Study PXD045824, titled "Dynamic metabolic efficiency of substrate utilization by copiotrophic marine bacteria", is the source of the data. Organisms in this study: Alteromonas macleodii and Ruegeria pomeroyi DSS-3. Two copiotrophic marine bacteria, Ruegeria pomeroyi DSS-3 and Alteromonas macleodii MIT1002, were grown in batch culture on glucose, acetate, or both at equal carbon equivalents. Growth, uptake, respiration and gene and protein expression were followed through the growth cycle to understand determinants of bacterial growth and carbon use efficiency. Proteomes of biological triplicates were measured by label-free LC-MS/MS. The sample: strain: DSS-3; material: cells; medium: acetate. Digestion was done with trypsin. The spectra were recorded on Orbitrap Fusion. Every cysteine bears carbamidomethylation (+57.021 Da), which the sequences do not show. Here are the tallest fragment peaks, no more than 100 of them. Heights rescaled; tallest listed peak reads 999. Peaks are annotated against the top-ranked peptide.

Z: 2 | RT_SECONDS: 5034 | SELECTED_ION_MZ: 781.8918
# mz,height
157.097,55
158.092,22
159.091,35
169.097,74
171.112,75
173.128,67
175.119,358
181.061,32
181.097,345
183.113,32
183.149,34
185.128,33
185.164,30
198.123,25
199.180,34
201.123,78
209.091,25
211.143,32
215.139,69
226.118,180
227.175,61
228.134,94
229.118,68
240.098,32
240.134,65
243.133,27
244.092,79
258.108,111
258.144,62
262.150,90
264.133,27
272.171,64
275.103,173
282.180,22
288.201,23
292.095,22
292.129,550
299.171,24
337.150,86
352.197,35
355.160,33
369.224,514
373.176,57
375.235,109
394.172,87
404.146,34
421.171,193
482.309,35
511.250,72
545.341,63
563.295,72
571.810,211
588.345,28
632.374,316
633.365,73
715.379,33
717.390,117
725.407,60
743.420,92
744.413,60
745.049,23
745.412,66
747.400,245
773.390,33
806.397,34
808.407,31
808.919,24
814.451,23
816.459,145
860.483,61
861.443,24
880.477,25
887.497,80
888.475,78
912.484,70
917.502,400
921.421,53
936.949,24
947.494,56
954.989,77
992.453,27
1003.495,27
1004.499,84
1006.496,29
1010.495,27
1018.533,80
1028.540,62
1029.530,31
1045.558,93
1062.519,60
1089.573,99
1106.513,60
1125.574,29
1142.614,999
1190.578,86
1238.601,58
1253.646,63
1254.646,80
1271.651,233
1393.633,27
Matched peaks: 158.09 is y(1)-17; 171.11 is internal GL; 173.13 is internal LS-28; 175.12 is y(1); 183.11 is internal LS-18; 198.12 is internal PQ-28; 199.18 is internal IL-28; 201.12 is internal LS; 226.12 is internal PQ; 227.18 is internal IL; 229.12 is internal LD; 240.10 is internal QE-18; 240.13 is internal SGI-18; 258.11 is internal QE; 258.14 is internal SGI; 262.15 is y(2); 264.13 is a(2); 275.10 is b(2)-17; 292.13 is b(2); 299.17 is internal QGL; 337.15 is internal QEP-18; 355.16 is internal QEP; 375.24 is y(3); 404.15 is b(3)-17; 421.17 is b(3); 511.25 is internal PQGLD; 545.34 is y(5); 563.30 is y(11)-17^2+; 571.81 is y(11)^2+; 632.37 is y(6); 747.40 is y(7); 860.48 is y(8); 917.50 is y(9); 1028.54 is y(10)-17; 1045.56 is y(10); 1125.57 is y(11)-17; 1142.61 is y(11); 1253.65 is y(12)-18; 1254.65 is y(12)-17; 1271.65 is y(12)
Putative peptide: YQEPQGLDSGILSR (confidence 99%)
Modified residues: none | Elemental formula: C67H107N19O24 | Calculated monoisotopic mass: 1561.7736 Da | Bond coverage: 11 of 13 | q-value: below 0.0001 | Taxon: Ruegeria pomeroyi | Residues the ladder does not order: Y1-Q2, G10-I11